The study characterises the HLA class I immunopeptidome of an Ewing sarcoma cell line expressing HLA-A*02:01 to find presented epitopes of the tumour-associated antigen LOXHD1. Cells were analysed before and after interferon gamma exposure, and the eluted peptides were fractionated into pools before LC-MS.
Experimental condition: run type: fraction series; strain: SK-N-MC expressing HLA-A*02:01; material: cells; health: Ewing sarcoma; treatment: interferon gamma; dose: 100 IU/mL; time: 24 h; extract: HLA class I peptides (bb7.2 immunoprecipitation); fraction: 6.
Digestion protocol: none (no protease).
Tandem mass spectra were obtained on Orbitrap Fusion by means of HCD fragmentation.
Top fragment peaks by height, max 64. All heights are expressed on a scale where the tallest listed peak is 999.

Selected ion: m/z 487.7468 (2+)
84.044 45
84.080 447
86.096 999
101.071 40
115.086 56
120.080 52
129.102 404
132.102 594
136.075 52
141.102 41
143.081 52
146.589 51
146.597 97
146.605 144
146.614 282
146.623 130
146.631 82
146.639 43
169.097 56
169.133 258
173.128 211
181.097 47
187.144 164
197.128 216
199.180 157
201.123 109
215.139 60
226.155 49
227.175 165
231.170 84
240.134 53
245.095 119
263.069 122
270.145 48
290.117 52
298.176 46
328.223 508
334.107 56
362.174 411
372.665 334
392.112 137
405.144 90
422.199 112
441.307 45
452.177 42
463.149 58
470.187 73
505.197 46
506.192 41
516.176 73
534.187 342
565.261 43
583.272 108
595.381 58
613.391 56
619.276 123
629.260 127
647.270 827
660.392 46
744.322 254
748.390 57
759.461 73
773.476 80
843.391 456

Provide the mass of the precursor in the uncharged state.
973.479 Da [(m/z − 1.00728) × 2].

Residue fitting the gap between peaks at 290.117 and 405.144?
The residue mass of aspartate (D) is 115.027, which matches the gap of 115.027.

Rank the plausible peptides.
AAM(ox)DEIPVL
Match confidence: confident, 99%

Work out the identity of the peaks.
86.096  Imm-L/I
647.270  b6
132.102  y1
328.223  y3
843.391  b8
534.187  b5
169.133  int. PV-CO
744.322  b7
197.128  int. PV
392.112  int. M(ox)DE
629.260  b6-H2O
619.276  a6
263.069  int. M(ox)D
583.272  b6-CH4SO
405.144  b4
231.170  y2
470.187  b5-CH4SO
516.176  b5-H2O
463.149  int. AM(ox)DE
115.086  a2
334.107  int. AM(ox)D
290.117  b3
143.081  b2
505.197  int. M(ox)DEI
84.044  Imm-E-H2O
441.307  y4
506.192  a5

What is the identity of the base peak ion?
The ion at m/z 86.096 is Imm-L/I, corresponding to the immonium ion of leucine or isoleucine.

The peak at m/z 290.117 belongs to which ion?
The peak at m/z 290.117 is the ion b3, which here means the first 3 residues (AAM), charge 1+.

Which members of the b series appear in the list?
b2, b3, b4, b5, b6, b7 and b8.